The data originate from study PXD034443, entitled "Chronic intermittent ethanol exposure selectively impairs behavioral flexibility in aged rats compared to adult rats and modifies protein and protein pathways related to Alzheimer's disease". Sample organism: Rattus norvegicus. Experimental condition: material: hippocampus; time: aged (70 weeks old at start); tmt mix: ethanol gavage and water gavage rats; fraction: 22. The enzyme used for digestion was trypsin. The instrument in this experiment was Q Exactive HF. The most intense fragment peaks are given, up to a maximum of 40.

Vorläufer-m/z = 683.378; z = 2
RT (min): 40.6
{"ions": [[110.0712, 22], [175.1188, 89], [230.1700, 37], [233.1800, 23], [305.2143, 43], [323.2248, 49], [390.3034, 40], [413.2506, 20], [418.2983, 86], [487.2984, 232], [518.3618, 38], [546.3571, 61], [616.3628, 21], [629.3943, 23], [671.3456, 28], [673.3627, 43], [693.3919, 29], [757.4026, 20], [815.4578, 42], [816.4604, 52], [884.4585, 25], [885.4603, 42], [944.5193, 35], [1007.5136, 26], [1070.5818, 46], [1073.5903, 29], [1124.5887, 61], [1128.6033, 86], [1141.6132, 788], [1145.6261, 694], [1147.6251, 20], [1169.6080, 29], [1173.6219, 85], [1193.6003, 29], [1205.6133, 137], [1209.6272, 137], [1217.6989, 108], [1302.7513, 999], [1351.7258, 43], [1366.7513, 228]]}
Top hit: (tmtpro)-LQM(ox)ADQIAR 99%
Modified residues: a TMTpro tag on the N-terminus and oxidation on M3
Explained intensity: 19%
Backbone bonds with an ion: 6 of 8
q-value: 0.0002
Species: Rattus norvegicus
Precursor neutral mass: 1364.741 Da
Explained peaks:
m/z 175.12: y_1 +R
m/z 487.30: y_4 +QIA
m/z 673.36: y_6 +AD
m/z 418.30: b_1 +(tmtpro)-L
m/z 546.36: b_2 +Q
m/z 693.39: b_3 +M(ox)
m/z 1007.51: b_6 +ADQ
m/z 884.46: y_8-CH4SO
m/z 629.39: b_3-CH4SO
m/z 815.46: b_5-CH4SO
m/z 1173.62: b_8-H2O
m/z 390.30: a_1
m/z 518.36: a_2
m/z 305.21: whole tag